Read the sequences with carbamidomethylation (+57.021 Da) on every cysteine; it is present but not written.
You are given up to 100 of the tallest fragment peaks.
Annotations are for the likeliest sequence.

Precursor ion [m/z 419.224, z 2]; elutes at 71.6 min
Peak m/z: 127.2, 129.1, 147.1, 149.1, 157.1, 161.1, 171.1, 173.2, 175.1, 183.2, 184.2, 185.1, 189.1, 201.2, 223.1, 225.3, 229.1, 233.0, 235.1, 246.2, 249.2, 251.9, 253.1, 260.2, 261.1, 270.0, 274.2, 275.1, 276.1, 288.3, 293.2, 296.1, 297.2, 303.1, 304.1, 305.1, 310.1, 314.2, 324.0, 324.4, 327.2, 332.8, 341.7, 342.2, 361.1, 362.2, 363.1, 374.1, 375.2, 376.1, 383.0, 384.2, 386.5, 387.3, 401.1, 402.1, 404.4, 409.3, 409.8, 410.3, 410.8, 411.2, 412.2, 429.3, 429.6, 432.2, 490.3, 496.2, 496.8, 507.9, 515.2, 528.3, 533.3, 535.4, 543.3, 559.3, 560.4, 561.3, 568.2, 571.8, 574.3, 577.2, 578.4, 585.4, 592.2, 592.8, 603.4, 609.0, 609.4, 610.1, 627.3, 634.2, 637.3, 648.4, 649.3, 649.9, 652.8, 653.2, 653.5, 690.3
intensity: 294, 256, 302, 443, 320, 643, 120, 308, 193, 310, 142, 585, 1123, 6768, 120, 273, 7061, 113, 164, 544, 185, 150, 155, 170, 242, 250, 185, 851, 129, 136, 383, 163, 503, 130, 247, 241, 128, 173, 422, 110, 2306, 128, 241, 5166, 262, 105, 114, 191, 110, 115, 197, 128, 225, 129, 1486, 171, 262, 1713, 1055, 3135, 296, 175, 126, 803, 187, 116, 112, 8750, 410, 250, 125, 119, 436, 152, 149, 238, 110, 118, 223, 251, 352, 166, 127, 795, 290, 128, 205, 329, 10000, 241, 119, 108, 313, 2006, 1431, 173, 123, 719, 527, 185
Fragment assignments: 246.2 y2, 409.3 y3, 496.2 y4, 609.4 y5, 229.1 b2, 342.2 b3, 429.3 b4, 157.1 y1-H2O, 574.3 b5-H2O, 201.2 a2, 410.3 p-H2O²⁺
Likeliest peptide: DLLSYAR
Confidence: 99%
Modified residues: none; Chemical formula: C37H60N10O12; Calculated mass: 836.4392 Da; Share of listed intensity explained: 60%; Bonds covered: 4 of 6; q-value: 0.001; Protein: Aldehyde reductase (AB1Y20_022684, A0AB34JGK0); Residues: 586-592; Species: Prymnesium parvum

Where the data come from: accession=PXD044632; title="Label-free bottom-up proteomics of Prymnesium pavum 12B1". The origin of the sample is Prymnesium parvum. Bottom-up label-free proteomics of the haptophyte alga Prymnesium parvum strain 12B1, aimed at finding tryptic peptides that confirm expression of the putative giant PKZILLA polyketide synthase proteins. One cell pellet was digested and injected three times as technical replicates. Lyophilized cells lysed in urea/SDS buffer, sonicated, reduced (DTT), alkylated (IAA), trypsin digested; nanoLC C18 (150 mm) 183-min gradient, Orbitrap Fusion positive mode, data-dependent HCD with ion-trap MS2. Recorded for this sample: strain: 12B1; material: lyophilized cell pellet; extract: tryptic peptides (urea/SDS lysate). The protein sample was treated with trypsin for digestion. Precursors were fragmented using CID; instrument: Orbitrap Fusion. Expect fragment mass errors of up to 0.5 m/z.